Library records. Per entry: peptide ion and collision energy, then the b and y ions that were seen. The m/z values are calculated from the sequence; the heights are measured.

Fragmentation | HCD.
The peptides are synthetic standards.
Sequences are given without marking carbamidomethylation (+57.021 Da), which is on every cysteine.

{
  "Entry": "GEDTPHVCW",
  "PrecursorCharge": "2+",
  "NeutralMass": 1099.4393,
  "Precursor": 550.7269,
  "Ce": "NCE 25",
  "mz": [187.071, 205.097, 301.131, 302.098, 365.128, 403.146, 448.682, 457.695, 464.196, 500.199, 601.255, 637.258, 698.308, 736.326, 799.356, 896.357, 914.383],
  "intensity": [66, 38, 1, 19, 15, 20, 8, 3, 4, 1, 11, 3, 72, 8, 21, 46, 100],
  "ion": ["b2", "y1", "y4++", "b3", "y2", "b4", "b8++", "y7++", "y3", "b5", "y4", "b6", "y5", "b7", "y6", "b8", "y7"]
}

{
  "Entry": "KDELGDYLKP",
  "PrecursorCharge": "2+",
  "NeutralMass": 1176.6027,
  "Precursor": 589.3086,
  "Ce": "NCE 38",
  "mz": [116.071, 244.129, 244.166, 373.172, 486.256, 525.261, 543.277, 658.304, 821.368, 934.452, 1062.547],
  "intensity": [100, 24, 34, 13, 12, 3, 16, 41, 29, 15, 2],
  "ion": ["y1", "b2", "y2", "b3", "b4", "y9++", "b5", "b6", "b7", "b8", "b9"]
}

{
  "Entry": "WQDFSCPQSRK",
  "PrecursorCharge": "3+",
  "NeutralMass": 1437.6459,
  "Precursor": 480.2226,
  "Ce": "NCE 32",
  "mz": [147.113, 303.214, 308.182, 315.145, 388.198, 390.246, 430.172, 431.714, 505.248, 518.305, 562.761, 615.357, 626.791, 664.273, 775.388, 862.420, 1009.488, 1124.515],
  "intensity": [16, 3, 18, 4, 13, 11, 5, 9, 15, 11, 15, 100, 5, 3, 14, 21, 6, 2],
  "ion": ["y1", "y2", "y5++", "b2", "y6++", "y3", "b3", "y7++", "y8++", "y4", "y9++", "y5", "y10++", "b5", "y6", "y7", "y8", "y9"]
}

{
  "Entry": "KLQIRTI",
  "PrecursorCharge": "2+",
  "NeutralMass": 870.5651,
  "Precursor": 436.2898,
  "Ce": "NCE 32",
  "mz": [132.102, 233.150, 242.186, 315.700, 320.219, 370.245, 370.742, 389.251, 483.329, 502.335, 630.393, 639.430, 743.477],
  "intensity": [1, 3, 7, 1, 3, 3, 2, 8, 1, 22, 100, 1, 81],
  "ion": ["y1", "y2", "b2", "y5++", "b5++", "b3", "b6++", "y3", "b4", "y4", "y5", "b5", "y6"]
}

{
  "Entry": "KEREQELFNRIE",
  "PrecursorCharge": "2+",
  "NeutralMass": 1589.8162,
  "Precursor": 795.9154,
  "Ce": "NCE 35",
  "mz": [148.060, 258.145, 261.145, 400.698, 414.246, 417.246, 457.241, 530.775, 531.289, 543.289, 587.796, 665.847, 667.347, 671.347, 678.357, 722.389, 791.441, 800.390, 913.474, 920.484, 1048.542, 1060.542, 1174.585, 1177.585],
  "intensity": [6, 3, 9, 4, 16, 7, 8, 9, 16, 12, 8, 100, 62, 8, 17, 18, 36, 31, 14, 15, 17, 13, 11, 17],
  "ion": ["y1", "b2", "y2", "b6++", "b3", "y3", "b7++", "b8++", "y4", "b4", "b9++", "b10++", "y10++", "b5", "y5", "b11++", "y6", "b6", "b7", "y7", "y8", "b8", "b9", "y9"]
}

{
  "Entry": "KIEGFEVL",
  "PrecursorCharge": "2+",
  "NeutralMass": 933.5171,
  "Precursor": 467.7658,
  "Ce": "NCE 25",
  "mz": [132.102, 231.170, 242.186, 288.163, 352.684, 360.213, 371.229, 402.219, 428.250, 564.303, 575.319, 693.345, 704.361, 803.430],
  "intensity": [71, 21, 2, 1, 8, 2, 5, 4, 1, 1, 13, 1, 90, 100],
  "ion": ["y1", "y2", "b2", "b5++", "b6++", "y3", "b3", "b7++", "b4", "y5", "b5", "y6", "b6", "b7"]
}

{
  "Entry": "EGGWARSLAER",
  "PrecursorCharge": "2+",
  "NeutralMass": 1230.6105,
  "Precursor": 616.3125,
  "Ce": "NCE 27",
  "mz": [175.119, 187.071, 304.162, 375.199, 401.730, 488.283, 494.770, 501.209, 523.281, 529.257, 551.791, 575.315, 657.310, 744.342, 857.426, 928.464, 1057.506],
  "intensity": [55, 1, 4, 6, 2, 4, 1, 2, 4, 1, 100, 14, 6, 3, 5, 13, 41],
  "ion": ["y1", "b2", "y2", "y3", "y7++", "y4", "y8++", "b5", "y9++", "b10++", "y10++", "y5", "b6", "b7", "b8", "b9", "b10"]
}

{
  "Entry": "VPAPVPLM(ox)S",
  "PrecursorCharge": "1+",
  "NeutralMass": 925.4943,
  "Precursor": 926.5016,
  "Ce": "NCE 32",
  "mz": [197.128, 253.085, 268.166, 365.218, 366.169, 463.222, 464.287, 561.340, 562.291, 659.343, 674.424, 730.380, 821.459, 827.433],
  "intensity": [21, 32, 13, 39, 6, 100, 36, 2, 2, 17, 5, 3, 2, 6],
  "ion": ["b2", "y2", "b3", "b4", "y3", "y4", "b5", "b6", "y5", "y6", "b7", "y7", "b8", "y8"]
}